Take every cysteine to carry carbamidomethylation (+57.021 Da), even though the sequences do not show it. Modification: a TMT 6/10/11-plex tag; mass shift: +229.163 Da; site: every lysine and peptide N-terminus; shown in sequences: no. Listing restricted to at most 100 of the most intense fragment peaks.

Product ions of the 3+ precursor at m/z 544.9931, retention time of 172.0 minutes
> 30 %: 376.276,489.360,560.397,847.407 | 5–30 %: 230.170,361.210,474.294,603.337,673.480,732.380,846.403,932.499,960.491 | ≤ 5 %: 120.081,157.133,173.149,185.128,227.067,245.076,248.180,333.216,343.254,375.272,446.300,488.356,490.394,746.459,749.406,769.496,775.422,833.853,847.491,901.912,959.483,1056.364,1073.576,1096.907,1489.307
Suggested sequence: MLEEDLLALK (confident)
PTMs: only the fixed ones; Precursor mass error: +0.1 ppm; Explained intensity: 92%; Bonds covered: 9 of 9; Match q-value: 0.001; From protein: 3-hydroxyisobutyryl-CoA hydrolase, mitochondrial (HIBCH, Q6NVY1); Position in protein: 224-233; Termini: one end was not made by the enzyme; Residues the ladder does not order: none
Fragment matches: 157.133 internal LA-CO | 185.128 internal LA | 227.067 internal ED-H2O | 230.170 cleaved tag | 245.076 internal ED | 333.216 a1 | 361.210 b1 | 376.276 y1 | 446.300 a2 | 474.294 b2 | 489.360 y2 | 560.397 y3 | 603.337 b3 | 673.480 y4 | 732.380 b4 | 847.407 b5 | 932.499 a6 | 960.491 b6 | 1073.576 b7

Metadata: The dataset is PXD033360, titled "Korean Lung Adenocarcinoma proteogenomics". This one is from Homo sapiens. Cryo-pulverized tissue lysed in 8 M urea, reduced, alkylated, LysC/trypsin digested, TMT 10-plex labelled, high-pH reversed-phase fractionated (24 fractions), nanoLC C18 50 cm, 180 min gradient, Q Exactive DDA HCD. The sample: material: lung tissue; clinical group: never-smoker lung adenocarcinoma without EGFR or ALK alteration; extract: tryptic peptides, high-pH reversed-phase fraction, global proteome; fraction: 18. Proteins were proteolysed with trypsin. The instrument in this experiment was Q Exactive; ions were fragmented by HCD.